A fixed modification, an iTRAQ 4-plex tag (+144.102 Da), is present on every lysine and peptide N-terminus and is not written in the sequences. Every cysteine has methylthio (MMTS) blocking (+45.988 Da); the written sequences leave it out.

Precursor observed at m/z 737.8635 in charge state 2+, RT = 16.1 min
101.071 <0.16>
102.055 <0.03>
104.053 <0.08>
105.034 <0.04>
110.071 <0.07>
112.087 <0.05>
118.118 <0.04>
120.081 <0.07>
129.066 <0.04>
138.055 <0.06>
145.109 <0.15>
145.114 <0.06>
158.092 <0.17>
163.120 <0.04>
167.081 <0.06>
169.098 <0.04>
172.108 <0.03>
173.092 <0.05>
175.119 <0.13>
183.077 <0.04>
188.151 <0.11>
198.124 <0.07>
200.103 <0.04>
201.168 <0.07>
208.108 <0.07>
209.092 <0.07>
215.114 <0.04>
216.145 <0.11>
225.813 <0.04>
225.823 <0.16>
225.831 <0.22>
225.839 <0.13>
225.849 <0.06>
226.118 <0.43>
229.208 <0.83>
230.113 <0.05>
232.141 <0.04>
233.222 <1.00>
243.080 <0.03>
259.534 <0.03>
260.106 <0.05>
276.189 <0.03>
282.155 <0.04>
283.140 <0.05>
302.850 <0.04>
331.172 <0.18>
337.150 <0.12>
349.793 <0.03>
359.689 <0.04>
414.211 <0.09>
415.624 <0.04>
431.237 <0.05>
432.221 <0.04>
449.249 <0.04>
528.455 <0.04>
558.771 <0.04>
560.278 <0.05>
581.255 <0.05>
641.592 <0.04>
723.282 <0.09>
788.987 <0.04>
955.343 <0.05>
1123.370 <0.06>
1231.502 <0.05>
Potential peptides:
1. ADTQAQPQMQGR (high)
Elemental formula: C56[13C]3H99N20[15N]O21S; Precursor error: +0.6 ppm; From protein: Protein bassoon (Bsn, O88737); Protein's organism: Mus musculus; Residues the ladder does not order: A5-Q10
Ion assignments: 101.071 = imm Q | 104.053 = imm M | 112.087 = imm R-NH3 | 145.109 = intact tag | 158.092 = y1-NH3 | 175.119 = y1 | 188.151 = a1 | 215.114 = y2-NH3 | 216.145 = b1 | 232.141 = y2 | 331.172 = b2 | 414.211 = b3-H2O | 432.221 = b3 | 560.278 = b4

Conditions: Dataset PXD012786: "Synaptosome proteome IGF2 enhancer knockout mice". Derived from Mus musculus. Sample details: strain: 129S1 background; material: striatal synaptosomes; itraq channels: wild type and Igf2 enhancer knockout striatum pools. Protein digestion was performed with trypsin. The mass spectrometer was Q Exactive.